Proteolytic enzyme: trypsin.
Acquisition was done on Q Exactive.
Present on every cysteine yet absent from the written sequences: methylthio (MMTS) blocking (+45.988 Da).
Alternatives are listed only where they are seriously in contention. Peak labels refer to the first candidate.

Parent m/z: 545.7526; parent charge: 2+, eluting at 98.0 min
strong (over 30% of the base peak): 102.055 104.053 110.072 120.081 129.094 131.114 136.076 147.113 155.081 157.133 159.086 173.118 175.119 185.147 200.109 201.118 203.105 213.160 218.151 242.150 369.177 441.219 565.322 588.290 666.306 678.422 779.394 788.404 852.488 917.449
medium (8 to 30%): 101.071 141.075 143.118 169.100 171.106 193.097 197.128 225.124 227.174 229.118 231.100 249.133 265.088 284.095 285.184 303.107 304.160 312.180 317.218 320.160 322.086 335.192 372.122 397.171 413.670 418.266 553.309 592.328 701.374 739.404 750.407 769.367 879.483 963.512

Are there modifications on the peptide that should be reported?
Yep: acetylation on the N-terminus.

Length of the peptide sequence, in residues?
Peptide length = 8 residues.

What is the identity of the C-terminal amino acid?
Arginine (R).

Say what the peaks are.
102.06 -> Imm-E, 104.05 -> Imm-M, 110.07 -> Imm-H, 120.08 -> Imm-F, 175.12 -> y1, 304.16 -> y2, 372.12 -> b3-H2O, 441.22 -> y3, 588.29 -> y4, 701.37 -> y5, 788.40 -> y6, 917.45 -> y7

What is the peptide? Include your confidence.
[Acetyl]-MESIFHER
Chance of being right: 0.99
Not ruled out: none in contention

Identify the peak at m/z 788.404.
The signal at m/z 788.404 corresponds to y6, namely the last 6 residues (SIFHER), charge 1+.

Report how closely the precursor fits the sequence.
The error is -0.6 ppm, given a calculated m/z of 545.7529.

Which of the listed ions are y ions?
y1, y2, y3, y4, y5, y6 and y7.